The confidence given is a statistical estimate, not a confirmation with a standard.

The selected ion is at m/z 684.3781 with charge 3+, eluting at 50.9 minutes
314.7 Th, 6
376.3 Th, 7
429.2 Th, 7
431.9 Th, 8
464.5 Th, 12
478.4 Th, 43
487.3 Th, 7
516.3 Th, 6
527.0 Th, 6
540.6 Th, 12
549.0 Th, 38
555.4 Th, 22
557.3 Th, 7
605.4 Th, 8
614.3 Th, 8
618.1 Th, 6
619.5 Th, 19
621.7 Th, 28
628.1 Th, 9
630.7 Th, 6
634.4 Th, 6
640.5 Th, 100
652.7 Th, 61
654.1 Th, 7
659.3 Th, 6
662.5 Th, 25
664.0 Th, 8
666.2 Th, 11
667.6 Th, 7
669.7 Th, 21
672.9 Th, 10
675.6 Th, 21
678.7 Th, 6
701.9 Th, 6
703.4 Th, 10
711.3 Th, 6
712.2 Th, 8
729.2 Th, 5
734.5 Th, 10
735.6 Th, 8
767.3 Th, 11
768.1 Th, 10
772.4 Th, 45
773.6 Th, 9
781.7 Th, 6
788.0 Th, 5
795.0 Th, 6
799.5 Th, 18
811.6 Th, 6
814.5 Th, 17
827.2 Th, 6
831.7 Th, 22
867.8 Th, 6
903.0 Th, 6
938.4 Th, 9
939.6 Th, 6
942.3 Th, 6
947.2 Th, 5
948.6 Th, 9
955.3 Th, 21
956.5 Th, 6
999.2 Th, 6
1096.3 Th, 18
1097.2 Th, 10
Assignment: [TMT6plex]-RLETPEPGQQGLQAAAR [almost certain, 99%]
Theoretical neutral mass: 2050.1122 Da | Explained intensity: 35% | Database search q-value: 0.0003 | From protein: Protein PIMREG (PIMREG, Q9BSJ6) | Species: Homo sapiens | Observed mass: 2050.112 Da | Order taken from the database: R1-E3, P5-E6, P7-G8, Q10-L12, Q13-A14, A15-R17
Identified fragments: 478.4 b6^2; 516.3 y5; 549.0 y11^2; 555.4 b8^2; 619.5 b9^2; 628.1 b3; 652.7 y13-H2O^2; 711.3 b4-H2O; 729.2 b4; 814.5 y8; 867.8 b14^2; 938.4 b6-NH3; 939.6 b6-NH3+i; 942.3 y9; 955.3 b6; 956.5 b6+i; 1096.3 y11; 1097.2 y11+i

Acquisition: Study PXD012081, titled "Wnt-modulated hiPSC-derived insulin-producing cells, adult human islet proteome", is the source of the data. The specimen is from Homo sapiens. Experimental condition: run type: fraction series; material: hiPSC-derived pancreatic endocrine cells and adult pancreatic islets (mixed in TMT pool); extract: basic pH reversed-phase peptide fraction. Protease used: trypsin. Fragmentation was carried out by CID, with Orbitrap Fusion as the instrument. Fragment m/z values are accurate only to about 0.5.